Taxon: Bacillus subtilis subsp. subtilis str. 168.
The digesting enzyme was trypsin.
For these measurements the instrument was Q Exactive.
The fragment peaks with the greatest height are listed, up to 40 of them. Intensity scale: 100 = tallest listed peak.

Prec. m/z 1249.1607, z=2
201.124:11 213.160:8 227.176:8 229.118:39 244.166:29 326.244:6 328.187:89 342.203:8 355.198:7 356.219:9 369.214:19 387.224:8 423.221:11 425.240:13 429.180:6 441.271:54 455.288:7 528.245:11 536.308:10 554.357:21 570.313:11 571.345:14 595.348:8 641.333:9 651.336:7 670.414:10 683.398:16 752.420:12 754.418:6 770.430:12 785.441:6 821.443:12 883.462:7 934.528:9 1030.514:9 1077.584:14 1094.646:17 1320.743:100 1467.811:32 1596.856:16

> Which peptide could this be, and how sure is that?
DLVILESMEFPEPVIDVAIE[Methyl]PK, probability 90%

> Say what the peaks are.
{"1320.743": "y12", "328.187": "b3", "441.271": "b4", "229.118": "b2", "1467.811": "y13", "244.166": "y2", "554.357": "b5", "369.214": "y3-H2O", "1094.646": "y10", "683.398": "b6", "1596.856": "y14", "571.345": "y5", "425.240": "PVID internal", "770.430": "b7", "752.420": "b7-H2O", "201.124": "a2", "423.221": "PEPV internal", "536.308": "PEPVI internal", "670.414": "y6", "1030.514": "b9", "356.219": "ILE internal", "227.176": "IL internal", "595.348": "PVIDVA internal", "213.160": "LV internal", "387.224": "y3", "455.288": "VILE internal", "883.462": "b8-H2O", "651.336": "PEPVID internal", "326.244": "LVI internal", "785.441": "y7"}